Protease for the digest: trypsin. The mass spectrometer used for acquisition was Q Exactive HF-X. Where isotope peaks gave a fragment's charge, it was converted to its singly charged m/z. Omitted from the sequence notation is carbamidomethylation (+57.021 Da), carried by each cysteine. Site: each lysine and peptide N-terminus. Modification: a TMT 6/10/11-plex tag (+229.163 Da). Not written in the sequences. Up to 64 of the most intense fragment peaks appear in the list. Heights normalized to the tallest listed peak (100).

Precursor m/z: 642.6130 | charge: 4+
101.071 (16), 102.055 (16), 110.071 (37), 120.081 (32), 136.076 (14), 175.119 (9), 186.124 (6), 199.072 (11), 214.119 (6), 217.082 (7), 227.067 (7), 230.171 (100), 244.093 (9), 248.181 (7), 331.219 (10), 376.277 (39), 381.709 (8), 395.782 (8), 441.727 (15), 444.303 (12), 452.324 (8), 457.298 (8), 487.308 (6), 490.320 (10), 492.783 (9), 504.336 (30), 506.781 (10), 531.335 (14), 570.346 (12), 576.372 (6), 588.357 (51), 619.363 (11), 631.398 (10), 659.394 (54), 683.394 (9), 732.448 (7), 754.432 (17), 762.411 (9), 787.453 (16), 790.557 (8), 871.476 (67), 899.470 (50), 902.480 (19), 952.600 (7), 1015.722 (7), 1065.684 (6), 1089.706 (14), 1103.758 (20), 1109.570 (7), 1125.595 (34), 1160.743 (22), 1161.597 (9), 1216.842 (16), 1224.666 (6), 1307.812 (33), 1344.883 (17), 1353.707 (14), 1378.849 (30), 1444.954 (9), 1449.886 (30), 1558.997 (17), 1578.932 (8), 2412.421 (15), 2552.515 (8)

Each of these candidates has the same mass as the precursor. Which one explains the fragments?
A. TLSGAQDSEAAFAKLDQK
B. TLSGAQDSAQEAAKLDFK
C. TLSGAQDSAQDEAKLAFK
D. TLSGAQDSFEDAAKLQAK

Answer: A
b and y ions matched in the spectrum: 17 for A, 9 for B, 9 for C and 9 for D.

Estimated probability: 0.99
Peak identities: 101.071 Q immonium; 102.055 E immonium; 120.081 F immonium; 230.171 intact tag; 331.219 b1; 376.277 y1; 444.303 b2; 487.308 y2-NH3; 504.336 y2; 531.335 b3; 570.346 b4-H2O; 576.372 int FAK; 588.357 b4; 619.363 y3; 631.398 a5; 659.394 b5; 732.448 y4; 787.453 b6; 902.480 b7; 1089.706 y5; 1160.743 y6; 1307.812 y7; 1378.849 y8; 1449.886 y9; 1578.932 y10